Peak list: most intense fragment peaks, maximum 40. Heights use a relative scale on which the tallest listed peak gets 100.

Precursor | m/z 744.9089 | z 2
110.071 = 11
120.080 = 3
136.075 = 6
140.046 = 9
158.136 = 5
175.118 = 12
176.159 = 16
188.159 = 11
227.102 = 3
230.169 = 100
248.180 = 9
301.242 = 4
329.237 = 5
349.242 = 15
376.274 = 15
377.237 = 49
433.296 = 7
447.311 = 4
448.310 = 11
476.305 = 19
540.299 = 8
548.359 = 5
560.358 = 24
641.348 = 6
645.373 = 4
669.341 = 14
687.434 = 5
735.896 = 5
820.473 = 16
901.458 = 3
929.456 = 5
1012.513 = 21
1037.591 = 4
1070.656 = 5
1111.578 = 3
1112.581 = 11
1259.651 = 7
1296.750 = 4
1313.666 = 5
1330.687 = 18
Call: [TMT6plex]-FYEPYPSK[TMT6plex], 0.98
Modified residues: a TMT 6/10/11-plex tag on the N-terminus and a TMT 6/10/11-plex tag on K8; Calculated monoisotopic mass: 1487.8066 Da; Precursor mass error: -2.3 ppm; Bonds covered: 5 of 7; Source protein: FERM domain-containing protein (NEMVEDRAFT_v1g21807, A7SJJ3); Organism: Nematostella vectensis
Assigned peaks:
230.169	intact tag
377.237	b1
560.358	y3
820.473	y5
349.242	a1
376.274	y1
669.341	b3
1112.581	y7
540.299	b2
136.075	imm(Y)
641.348	a3
929.456	b5
735.896	p-H2O++
901.458	a5
120.080	imm(F)

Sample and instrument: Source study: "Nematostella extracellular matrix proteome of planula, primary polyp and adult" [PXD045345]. Organism of origin: Nematostella vectensis. Sample details: material: decellularized mesoglea (extracellular matrix). Peptides were generated by digestion with trypsin. Analysis was carried out on Q Exactive.